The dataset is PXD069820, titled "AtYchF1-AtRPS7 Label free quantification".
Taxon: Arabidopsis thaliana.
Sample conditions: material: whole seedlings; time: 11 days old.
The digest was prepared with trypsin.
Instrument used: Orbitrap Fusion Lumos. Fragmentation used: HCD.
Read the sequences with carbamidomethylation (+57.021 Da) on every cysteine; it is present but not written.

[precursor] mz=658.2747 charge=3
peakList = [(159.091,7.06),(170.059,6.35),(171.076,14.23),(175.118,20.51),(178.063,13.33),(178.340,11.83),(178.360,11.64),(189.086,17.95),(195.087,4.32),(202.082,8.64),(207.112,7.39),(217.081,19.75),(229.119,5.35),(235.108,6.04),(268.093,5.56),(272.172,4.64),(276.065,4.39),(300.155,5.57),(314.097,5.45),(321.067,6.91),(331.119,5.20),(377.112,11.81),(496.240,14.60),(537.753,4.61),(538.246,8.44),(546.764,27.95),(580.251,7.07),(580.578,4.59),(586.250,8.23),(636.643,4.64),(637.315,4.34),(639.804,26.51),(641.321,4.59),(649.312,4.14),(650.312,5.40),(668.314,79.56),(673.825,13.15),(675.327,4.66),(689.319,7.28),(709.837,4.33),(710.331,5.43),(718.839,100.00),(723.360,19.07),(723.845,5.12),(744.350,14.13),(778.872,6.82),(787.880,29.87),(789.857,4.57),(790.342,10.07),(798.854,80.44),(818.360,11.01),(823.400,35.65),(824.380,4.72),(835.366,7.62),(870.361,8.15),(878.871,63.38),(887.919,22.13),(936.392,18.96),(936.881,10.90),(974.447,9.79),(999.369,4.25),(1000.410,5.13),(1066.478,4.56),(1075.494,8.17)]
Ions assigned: 175.118: y1 +R, 496.240: y8(2+), 546.764: y9(2+) +T, 639.804: y10(2+) +W, 668.314: y11(2+) +G, 718.839: y12(2+) +T, 798.854: y13(2+) +C, 878.871: y14(2+) +C, 586.250: y14(3+), 217.081: b2 +TD, 377.112: b3 +C, 689.319: y5-NH3, 818.360: y6-NH3, 974.447: y8-NH3, 1075.494: y9-NH3, 537.753: y9-H2O(2+), 538.246: y9-NH3(2+), 709.837: y12-H2O(2+), 710.331: y12-NH3(2+), 790.342: y13-NH3(2+), 870.361: y14-NH3(2+), 189.086: a2, 229.119: internal VE, 276.065: internal DC, 321.067: internal CC, 159.091: Imm-W
Proposed peptide: TDCCTGWTGVECTNRR
Estimated probability: 99%
Other candidates: -
Mods: only the fixed ones
Precursor error: +1.9 ppm
Bonds covered: 8 of 15
Observed mass: 1971.802 Da